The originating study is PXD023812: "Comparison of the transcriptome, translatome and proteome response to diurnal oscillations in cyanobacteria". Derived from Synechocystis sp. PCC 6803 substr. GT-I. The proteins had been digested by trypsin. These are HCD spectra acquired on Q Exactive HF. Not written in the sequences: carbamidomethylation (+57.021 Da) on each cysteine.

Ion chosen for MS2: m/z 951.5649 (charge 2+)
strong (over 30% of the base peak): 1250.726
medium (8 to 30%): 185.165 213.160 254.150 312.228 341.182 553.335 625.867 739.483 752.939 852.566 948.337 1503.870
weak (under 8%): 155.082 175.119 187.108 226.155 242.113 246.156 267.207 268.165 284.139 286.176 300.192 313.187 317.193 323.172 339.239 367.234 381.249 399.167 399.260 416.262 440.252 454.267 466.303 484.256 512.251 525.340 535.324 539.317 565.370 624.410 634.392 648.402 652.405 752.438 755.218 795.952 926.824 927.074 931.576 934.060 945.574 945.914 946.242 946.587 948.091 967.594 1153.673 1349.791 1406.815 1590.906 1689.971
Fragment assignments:
175.119  y1
246.156  y2
317.193  y3
416.262  y4
739.483  y7
852.566  y8
967.594  y9
1153.673  y10
1250.726  y11
625.867  y11++
1349.791  y12
1406.815  y13
1503.870  y14
752.438  y14++
1590.906  y15
795.952  y15++
1689.971  y16
213.160  b2
312.228  b3
399.260  b4
553.335  b6
652.405  b7
381.249  b4-H2O
535.324  b6-H2O
634.392  b7-H2O
185.165  a2
525.340  a6
624.410  a7
155.082  internal-PG
187.108  internal-VS
242.113  internal-SPG
254.150  internal-PGV
268.165  internal-VVS-H2O
284.139  internal-PW
286.176  internal-VVS
341.182  internal-VSPG
399.167  internal-PWD
512.251  internal-PWDI
565.370  internal-PLLVAA
752.939  y14++ isotope
Proposed peptides:
1) IVVSPGVPWDIPLLVAAR	99%
Theoretical neutral mass: 1901.1139 Da; Mass error: +0.7 ppm; Cleavages seen: 14 of 17; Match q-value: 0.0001; From protein: UDP-N-acetylmuramoylalanine--D-glutamate ligase (murD, P73668); Organism: Synechocystis sp.; Residues the ladder does not order: I1-V2, P12-L14